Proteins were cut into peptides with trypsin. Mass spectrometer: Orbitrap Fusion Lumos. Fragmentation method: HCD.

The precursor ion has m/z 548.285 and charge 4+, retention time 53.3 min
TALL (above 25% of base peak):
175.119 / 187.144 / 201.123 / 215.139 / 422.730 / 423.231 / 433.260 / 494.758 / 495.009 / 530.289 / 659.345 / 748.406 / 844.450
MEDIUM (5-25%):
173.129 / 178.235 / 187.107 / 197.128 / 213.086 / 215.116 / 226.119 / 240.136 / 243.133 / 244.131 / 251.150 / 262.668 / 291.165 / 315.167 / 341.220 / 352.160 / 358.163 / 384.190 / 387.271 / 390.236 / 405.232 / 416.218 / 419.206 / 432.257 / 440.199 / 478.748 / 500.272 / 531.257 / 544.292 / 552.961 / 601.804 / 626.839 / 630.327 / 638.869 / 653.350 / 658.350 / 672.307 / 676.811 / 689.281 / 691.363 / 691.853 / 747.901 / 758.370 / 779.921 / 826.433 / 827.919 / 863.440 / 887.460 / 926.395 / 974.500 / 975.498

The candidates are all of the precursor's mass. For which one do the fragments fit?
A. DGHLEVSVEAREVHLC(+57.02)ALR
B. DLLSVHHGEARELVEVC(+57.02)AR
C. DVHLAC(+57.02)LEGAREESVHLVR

C, namely DVHLAC(+57.02)LEGAREESVHLVR. b and y ions matched in the spectrum: 2 for A, 2 for B and 10 for C.

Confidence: 99%
What each peak is:
175.119  y1+
387.271  y3+
262.668  y4++
626.839  y11++
691.363  y12++
747.901  y13++
827.919  y14++
863.440  y15++
659.345  y17+++
494.758  y17++++
352.160  b3+
187.107  a2+
495.009  y17++++ 13C
748.406  y13++ 13C